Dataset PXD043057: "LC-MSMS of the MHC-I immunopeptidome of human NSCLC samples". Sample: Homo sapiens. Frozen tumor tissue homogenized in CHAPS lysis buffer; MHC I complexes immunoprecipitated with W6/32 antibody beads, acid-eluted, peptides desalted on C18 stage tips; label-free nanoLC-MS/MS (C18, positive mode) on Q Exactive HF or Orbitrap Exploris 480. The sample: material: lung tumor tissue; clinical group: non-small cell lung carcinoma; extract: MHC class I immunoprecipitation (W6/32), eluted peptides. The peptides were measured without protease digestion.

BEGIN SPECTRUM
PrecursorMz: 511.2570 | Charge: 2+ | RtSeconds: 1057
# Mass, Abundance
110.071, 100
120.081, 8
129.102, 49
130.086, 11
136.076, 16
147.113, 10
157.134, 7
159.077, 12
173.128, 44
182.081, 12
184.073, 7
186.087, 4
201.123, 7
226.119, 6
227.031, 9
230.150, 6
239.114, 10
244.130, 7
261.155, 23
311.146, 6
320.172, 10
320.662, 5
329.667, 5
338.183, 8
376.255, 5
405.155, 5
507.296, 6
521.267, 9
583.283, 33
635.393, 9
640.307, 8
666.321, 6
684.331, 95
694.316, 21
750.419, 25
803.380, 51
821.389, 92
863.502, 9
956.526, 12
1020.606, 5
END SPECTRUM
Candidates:
#1 SLHTSRSAY (0.85)
#2 another sequence or form (0.15)
Chemical formula: C43H68N14O15
Calculated mass: 1020.4989 Da
Backbone bonds with an ion: 4 of 8
Precursor neutral mass: 1020.499 Da
Interpreted peaks:
110.071	immonium H
136.076	immonium Y
173.128	a2
182.081	y1
201.123	b2
239.114	int(HT)
320.172	b3-H2O
338.183	b3
583.283	y5
666.321	y6-H2O
684.331	y6
803.380	y7-H2O
821.389	y7
Apparently also in the isolation window: SAIDKMTKK (2+, m/z 511.29): y1 147.113, b2 159.077, y3 376.255, y4 507.296, y5 635.393, y6 750.419, y7 863.502